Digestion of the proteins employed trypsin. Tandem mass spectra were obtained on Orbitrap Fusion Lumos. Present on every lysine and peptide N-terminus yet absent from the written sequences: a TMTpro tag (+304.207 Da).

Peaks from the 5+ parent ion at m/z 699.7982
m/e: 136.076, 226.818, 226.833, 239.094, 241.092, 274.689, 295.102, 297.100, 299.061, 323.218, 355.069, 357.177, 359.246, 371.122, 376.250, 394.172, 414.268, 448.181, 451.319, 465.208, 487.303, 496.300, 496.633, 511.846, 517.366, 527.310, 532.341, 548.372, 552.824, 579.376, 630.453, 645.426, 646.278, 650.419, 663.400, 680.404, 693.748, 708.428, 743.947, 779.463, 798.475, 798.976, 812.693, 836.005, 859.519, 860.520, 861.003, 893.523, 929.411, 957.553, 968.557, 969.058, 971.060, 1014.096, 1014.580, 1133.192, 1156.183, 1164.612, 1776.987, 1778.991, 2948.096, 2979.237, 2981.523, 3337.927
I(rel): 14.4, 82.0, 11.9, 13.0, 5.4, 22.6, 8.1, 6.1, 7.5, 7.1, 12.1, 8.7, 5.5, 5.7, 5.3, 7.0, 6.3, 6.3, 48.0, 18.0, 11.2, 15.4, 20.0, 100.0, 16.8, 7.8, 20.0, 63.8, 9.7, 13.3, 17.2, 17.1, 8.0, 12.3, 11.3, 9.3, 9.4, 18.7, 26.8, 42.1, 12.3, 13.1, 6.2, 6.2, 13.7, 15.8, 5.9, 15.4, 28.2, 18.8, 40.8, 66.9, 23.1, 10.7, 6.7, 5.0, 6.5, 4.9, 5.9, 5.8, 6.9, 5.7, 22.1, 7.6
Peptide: ATLKPE[Dehydrated]GQAALDQLYSQLSNLDPK
Conf.: 0.80
Next best: something else (confidence 0.20)
Neutral mass: 3493.955 Da
Marked peaks:
Imm-Y: 136.076
y2++: 274.689
int. LDQ: 357.177
b1: 376.250
int. PE[Dehydrated]GQ: 394.172
y1: 451.319
int. PE[Dehydrated]GQA: 465.208
b4++: 511.846
y2: 548.372
y3: 663.400
b8++: 708.428
b9++: 743.947
b10++: 779.463
b11++: 836.005
b12++: 893.523
b13++: 957.553
b14++: 1014.096